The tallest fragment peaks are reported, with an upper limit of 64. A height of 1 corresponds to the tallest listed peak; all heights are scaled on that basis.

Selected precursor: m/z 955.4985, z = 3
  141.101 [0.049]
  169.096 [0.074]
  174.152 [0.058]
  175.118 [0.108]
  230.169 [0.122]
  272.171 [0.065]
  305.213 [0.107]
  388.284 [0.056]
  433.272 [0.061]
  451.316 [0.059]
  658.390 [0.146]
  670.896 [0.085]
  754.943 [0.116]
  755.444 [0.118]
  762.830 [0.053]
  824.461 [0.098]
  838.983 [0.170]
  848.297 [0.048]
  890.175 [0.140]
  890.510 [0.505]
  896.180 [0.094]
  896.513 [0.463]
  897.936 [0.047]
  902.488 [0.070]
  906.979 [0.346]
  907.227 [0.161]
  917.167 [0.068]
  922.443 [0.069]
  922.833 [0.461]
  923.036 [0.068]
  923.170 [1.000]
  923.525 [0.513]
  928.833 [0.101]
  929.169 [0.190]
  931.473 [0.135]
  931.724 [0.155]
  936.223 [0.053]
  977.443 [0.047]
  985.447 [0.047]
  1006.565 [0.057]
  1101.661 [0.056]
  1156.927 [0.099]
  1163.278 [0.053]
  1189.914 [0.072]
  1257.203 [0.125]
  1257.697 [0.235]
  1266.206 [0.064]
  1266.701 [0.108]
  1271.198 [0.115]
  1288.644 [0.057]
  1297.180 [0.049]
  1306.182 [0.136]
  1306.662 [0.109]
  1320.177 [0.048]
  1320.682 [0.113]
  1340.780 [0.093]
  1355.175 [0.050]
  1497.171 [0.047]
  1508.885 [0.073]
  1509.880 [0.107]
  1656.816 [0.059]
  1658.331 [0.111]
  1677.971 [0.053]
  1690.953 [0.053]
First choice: (tmtpro)-QRS(ph)PS(ph)PAPAPAPAAAAGPPTRK(tmtpro)
Assignment confidence: fairly high, 90%
Modifications: a TMTpro tag on the N-terminus, phosphorylation on S3, phosphorylation on S5 and a TMTpro tag on K22; Formula: C107[13C]14H202N32[15N]4O39P2; Theoretical neutral mass: 2863.4756 Da; Mass error: -0.7 ppm; Cleavages seen: 7 of 21; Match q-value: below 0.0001; Protein match: Splicing factor, arginine/serine-rich 19 (SCAF1, Q9H7N4); Residues: 496-517; Protein's organism: Homo sapiens; Neutral mass: 2863.474 Da; Order taken from the database: R2-S5, P6-A7, P8-A9, P10-A11, P12-A14, A15-R21
Labelled peaks:
305.213,whole tag
433.272,b_1+
451.316,y_1+
658.390,b_3-H3PO4+
670.896,y_11++
754.943,y_13++
755.444,b_4-H3PO4+
762.830,b_11++
838.983,y_15++
922.443,b_5-H3PO4+
922.833,parent-H3PO4+++
923.036,y_17++
923.170,parent-H3PO4+++ iso1
1101.661,y_8+
1340.780,y_11+
1508.885,y_13+
1509.880,y_13+ iso1

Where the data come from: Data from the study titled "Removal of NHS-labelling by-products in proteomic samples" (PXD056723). Species listed for the study: Homo sapiens and Bos taurus. The study develops a post-labelling treatment to reverse over-labelling of serine, threonine and tyrosine residues by NHS-ester isobaric (TMT) reagents, aiming to improve identification and quantitation. A BSA/casein digest was treated with methanol, ammonium hydroxide, hydroxylamine or methylamine, and TMTpro-labelled Expi293 human cell peptides were quenched with Tris, hydroxylamine or methylamine, then pooled and phospho-enriched to test compatibility with phosphopeptides. Sample details: strain: Expi293; material: cell line tryptic peptides; treatment: pooled quench conditions; extract: phosphopeptide enriched (Zr IMAC); pooled channels: Tris, hydroxylamine, methylamine quench. The digestion used trypsin. The spectra come from Orbitrap Ascend, and fragmentation was by HCD.